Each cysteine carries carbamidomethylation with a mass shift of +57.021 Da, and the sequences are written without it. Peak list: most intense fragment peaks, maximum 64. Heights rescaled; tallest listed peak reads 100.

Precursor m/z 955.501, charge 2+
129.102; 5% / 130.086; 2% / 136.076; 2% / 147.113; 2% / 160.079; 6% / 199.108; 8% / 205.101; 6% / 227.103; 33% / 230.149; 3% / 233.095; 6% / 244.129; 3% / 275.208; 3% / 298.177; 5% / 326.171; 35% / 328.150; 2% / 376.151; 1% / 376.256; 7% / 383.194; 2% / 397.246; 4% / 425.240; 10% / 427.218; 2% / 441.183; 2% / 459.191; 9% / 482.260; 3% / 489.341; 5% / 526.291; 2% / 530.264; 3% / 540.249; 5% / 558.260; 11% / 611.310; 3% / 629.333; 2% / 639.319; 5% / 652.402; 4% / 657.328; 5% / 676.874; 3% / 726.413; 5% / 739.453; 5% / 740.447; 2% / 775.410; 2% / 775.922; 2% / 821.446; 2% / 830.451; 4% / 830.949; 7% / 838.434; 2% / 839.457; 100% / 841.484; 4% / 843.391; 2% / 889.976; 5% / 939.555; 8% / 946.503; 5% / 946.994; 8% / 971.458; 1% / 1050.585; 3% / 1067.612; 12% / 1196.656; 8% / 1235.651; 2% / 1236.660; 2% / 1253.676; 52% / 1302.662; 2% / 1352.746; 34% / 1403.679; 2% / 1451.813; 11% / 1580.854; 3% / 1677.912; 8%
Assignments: {"y15++": 839.457, "y11": 1253.676, "internal PEV": 326.171, "y12": 1352.746, "internal PE": 227.103, "y9": 1067.612, "b5": 558.260, "y13": 1451.813, "internal PEVV": 425.240, "b4": 459.191, "y8": 939.555, "y15": 1677.912, "prec-NH3++": 946.994, "internal TP": 199.108, "y10": 1196.656, "y15-NH3++": 830.949, "y3": 376.256, "a2": 205.101, "b2": 233.095, "prec-H2O++": 946.503, "b5-H2O": 540.249, "y13++": 726.413, "b6-H2O": 639.319, "y16++": 889.976, "b6": 657.328, "y1-H2O": 129.102, "y4": 489.341, "y15-H2O++": 830.451, "y5": 652.402, "a5": 530.264, "y2": 275.208, "y14": 1580.854, "internal TK": 230.149, "y9-NH3": 1050.585, "y12++": 676.874, "internal PEVVG": 482.260, "internal TPEV": 427.218, "y11-NH3": 1236.660, "y1": 147.113, "b8": 843.391, "a6": 629.333, "b4-H2O": 441.183, "y1-NH3": 130.086, "imm(Y)": 136.076, "internal TPE": 328.150, "b9": 971.458}
Peptide call: MTPEVVGEQVTSYLTKK
Match probability: 0.99
Mods: none; Formula: C84H140N20O28S; Monoisotopic mass: 1908.9867 Da; Cleavages seen: 14 of 16; Observed mass: 1908.987 Da

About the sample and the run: Material from Homo sapiens was analysed. Fragmentation used: HCD.